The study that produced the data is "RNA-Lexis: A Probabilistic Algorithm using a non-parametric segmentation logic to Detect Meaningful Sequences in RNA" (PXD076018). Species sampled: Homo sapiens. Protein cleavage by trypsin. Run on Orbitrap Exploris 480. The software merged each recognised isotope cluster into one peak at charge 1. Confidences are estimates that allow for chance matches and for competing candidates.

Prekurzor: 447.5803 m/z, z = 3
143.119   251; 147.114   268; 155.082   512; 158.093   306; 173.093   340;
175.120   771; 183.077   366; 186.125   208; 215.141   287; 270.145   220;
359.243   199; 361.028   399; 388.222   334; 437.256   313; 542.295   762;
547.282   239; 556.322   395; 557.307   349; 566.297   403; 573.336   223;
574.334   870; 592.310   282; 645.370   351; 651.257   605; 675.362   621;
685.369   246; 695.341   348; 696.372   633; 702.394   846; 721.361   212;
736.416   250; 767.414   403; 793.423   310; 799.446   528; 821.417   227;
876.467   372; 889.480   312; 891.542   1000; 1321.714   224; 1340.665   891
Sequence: [Carbamidomethyl]-TKTPGPGAQSALR
Match probability: 60%
Runners-up: TK[Carbamidomethyl]TPGPGAQSALR (10%)
Positional isomers that this scan does not fully resolve.
Neutral mass: 1339.719 Da
Peak identities for the first candidate: 175.120: y1+, 359.243: y3+, 574.334: y5+, 645.370: y6+, 702.394: y7+, 799.446: y8+, 388.222: b3+, 542.295: b5+, 696.372: b7+, 767.414: b8+, 158.093: y1-NH3+, 556.322: y5-H2O+, 557.307: y5-NH3+, 685.369: y7-NH3+, 270.145: b2-NH3+, 155.082: internal-PG